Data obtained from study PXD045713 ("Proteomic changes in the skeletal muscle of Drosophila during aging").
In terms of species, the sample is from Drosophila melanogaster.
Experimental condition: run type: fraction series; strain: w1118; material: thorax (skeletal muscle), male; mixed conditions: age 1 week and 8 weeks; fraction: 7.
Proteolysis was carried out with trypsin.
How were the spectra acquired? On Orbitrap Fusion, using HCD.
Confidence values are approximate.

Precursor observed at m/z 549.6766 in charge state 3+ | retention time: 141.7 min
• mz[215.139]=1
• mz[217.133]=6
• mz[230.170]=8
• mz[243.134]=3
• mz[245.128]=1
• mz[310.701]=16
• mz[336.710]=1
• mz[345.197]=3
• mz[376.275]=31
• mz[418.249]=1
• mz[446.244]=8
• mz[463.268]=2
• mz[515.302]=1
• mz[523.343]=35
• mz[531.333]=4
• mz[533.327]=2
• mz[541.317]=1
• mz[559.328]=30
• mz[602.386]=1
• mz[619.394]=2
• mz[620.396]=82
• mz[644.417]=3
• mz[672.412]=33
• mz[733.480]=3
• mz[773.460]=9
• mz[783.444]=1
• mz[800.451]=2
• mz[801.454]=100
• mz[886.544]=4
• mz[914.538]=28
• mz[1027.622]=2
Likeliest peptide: (tmt)-DTLLELLPFK(tmt)
Reliability: almost certain, 99%
Formula: C73[13C]8H133N13[15N]2O20; Precursor error: +1.2 ppm; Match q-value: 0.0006; Protein: Sulfhydryl oxidase (Qsox2, Q9VD61); Residues: 203-212; Species: Drosophila melanogaster; Precursor neutral mass: 1646.008 Da
Assigned peaks: 215.139 is internal TL; 217.133 is internal PF-CO; 230.170 is cleaved tag; 243.134 is internal LE; 245.128 is internal PF; 310.701 is y3++; 345.197 is b1; 376.275 is y1; 418.249 is a2; 446.244 is b2; 523.343 is y2; 531.333 is a3; 541.317 is b3-H2O; 559.328 is b3; 602.386 is y3-H2O; 620.396 is y3; 644.417 is a4; 672.412 is b4; 733.480 is y4; 773.460 is a5; 783.444 is b5-H2O; 801.454 is b5; 886.544 is a6; 914.538 is b6; 1027.622 is b7